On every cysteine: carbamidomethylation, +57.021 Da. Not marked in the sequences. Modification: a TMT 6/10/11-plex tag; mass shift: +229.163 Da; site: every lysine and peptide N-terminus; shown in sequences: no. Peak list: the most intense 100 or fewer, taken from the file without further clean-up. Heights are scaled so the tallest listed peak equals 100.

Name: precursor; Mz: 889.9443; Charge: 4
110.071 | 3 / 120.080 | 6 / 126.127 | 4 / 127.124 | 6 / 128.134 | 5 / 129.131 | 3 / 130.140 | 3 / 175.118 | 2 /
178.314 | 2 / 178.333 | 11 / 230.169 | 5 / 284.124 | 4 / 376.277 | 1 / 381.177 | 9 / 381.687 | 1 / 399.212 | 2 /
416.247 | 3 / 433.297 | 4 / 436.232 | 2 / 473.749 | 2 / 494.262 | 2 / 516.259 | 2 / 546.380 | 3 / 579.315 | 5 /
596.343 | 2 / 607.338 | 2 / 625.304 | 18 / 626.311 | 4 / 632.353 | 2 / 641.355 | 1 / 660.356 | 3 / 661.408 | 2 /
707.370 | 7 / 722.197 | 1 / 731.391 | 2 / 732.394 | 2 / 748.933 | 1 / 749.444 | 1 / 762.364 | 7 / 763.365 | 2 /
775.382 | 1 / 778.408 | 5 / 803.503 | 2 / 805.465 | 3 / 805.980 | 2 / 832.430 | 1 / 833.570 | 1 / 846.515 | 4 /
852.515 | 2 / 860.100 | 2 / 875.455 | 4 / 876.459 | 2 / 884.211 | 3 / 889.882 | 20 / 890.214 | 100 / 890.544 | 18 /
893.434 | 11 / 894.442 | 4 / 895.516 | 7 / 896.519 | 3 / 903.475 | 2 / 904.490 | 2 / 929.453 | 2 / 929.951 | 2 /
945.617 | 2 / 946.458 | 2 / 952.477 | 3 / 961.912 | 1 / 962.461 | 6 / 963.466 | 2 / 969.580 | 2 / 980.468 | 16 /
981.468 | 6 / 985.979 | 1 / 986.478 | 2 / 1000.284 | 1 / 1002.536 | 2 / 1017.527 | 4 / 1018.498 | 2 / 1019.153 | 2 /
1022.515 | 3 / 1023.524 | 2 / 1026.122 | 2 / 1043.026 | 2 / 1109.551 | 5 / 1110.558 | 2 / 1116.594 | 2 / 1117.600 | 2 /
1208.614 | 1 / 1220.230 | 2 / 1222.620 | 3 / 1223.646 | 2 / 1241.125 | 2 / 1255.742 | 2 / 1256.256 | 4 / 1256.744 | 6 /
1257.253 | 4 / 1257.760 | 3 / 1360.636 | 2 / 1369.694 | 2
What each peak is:
imm(H) 110.071
imm(F) 120.080
reporter ion 126.127
reporter ion 127.124
reporter ion 128.134
reporter ion 129.131
reporter ion 130.140
y_1 175.118
whole tag 230.169
internal-PAD 284.124
internal-PPAD 381.177
y_6++ 381.687
y_3 399.212
b_1 416.247
internal-PPADL 494.262
b_2 579.315
y_5 625.304
y_5 iso1 626.311
b_3 707.370
y_6 762.364
y_6 iso1 763.365
b_4 778.408
y_7 875.455
y_7 iso1 876.459
b_5 893.434
b_5 iso1 894.442
y_15++ 929.453
y_15++ iso1 929.951
a_6 952.477
b_6-H2O 962.461
b_6-H2O iso1 963.466
b_6 980.468
b_6 iso1 981.468
y_16++ 985.979
y_16++ iso1 986.478
y_8 1022.515
y_8 iso1 1023.524
y_9 1109.551
y_9 iso1 1110.558
y_10 1222.620
b_10 1360.636
y_11 1369.694
Best match: WYQADSPPADLLLTEEEFLSFLHPEHSR
Conf.: 99%
Elemental formula: C161[13C]4H239N38[15N]O49
Calculated monoisotopic mass: 3555.7513 Da
Cleavages seen: 18 of 27
Source protein: 45 kDa calcium-binding protein (SDF4, Q9BRK5)
Residues: 204-231
Organism: Homo sapiens
Precursor neutral mass: 3555.748 Da
Stretches of unproven order: P7-D10, T14-E17, P24-E25, H26-S27

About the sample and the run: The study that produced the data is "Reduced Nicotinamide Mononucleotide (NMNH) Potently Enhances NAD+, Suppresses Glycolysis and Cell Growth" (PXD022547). The biological material was derived from Homo sapiens. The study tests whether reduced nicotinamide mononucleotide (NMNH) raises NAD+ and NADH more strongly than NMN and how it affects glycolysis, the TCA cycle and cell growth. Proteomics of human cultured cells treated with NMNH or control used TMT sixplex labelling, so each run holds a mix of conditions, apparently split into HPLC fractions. The sample: material: cultured cells. Proteins were cut into peptides with trypsin. Precursors were fragmented using HCD; instrument: Orbitrap Fusion Lumos.